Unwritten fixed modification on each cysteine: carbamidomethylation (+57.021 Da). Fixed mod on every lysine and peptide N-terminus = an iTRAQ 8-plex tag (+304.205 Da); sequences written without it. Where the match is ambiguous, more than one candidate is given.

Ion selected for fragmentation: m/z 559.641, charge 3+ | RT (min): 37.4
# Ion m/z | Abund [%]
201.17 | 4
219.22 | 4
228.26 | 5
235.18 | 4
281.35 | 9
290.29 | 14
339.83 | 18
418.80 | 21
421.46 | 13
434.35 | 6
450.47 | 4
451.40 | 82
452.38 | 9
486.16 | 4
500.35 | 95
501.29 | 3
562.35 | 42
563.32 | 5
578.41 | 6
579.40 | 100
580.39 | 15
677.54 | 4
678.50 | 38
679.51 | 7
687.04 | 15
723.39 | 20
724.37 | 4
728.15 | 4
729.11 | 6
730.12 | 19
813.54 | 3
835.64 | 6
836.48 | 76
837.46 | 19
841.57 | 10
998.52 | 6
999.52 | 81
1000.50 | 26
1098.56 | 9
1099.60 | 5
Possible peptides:
#1 ECELYVQK [very high, 99%]
Monoisotopic mass: 1675.9065 Da | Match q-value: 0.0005 | Order taken from the database: E1-E3
Labelled peaks:
y2	579.40
b5 2+	500.35
y1	451.40
b5	999.52
b4	836.48
y3	678.50
b5 M+1	1000.50
b4 2+	418.80
b3	723.39
b4 M+1	837.46
y3 2+	339.83
y2 M+1	580.39
y2 2+	290.29
y4 2+	421.46
y4	841.57
b6	1098.56
y1 M+1	452.38
y3 M+1	679.51
b6 M+1	1099.60
b3 M+1	724.37

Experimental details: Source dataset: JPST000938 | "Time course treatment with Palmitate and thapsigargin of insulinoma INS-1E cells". The origin of the sample is Rattus rattus. The sample: material: INS-1E insulinoma cells; strain: INS-1E. Protein digestion was performed with trypsin. Measured on LTQ Orbitrap Velos (CID). Expect fragment mass errors of up to 0.5 m/z.